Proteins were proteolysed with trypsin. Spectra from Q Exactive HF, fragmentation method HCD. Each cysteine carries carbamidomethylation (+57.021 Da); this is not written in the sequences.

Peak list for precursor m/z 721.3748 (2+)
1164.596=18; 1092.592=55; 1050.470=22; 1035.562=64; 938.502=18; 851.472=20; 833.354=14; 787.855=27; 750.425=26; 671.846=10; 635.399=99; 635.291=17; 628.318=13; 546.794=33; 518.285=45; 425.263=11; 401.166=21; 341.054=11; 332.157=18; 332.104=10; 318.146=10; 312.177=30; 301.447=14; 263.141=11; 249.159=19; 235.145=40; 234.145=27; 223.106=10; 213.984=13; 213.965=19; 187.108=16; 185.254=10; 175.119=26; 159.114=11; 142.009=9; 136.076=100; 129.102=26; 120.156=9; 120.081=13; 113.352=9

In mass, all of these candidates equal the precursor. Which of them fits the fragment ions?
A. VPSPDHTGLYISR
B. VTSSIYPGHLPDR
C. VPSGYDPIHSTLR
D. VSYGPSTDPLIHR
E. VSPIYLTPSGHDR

Choice D (VSYGPSTDPLIHR).

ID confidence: 99%
Ions assigned: 136.076 -> Y immonium, 159.114 -> a2, 175.119 -> y1, 187.108 -> b2, 312.177 -> y2, 318.146 -> int(YGP), 332.157 -> b3-18, 401.166 -> int(PSTD), 425.263 -> y3, 518.285 -> y9^2, 546.794 -> y10^2, 628.318 -> y11^2, 635.399 -> y5, 671.846 -> y12^2, 750.425 -> y6, 851.472 -> y7, 938.502 -> y8, 1035.562 -> y9, 1092.592 -> y10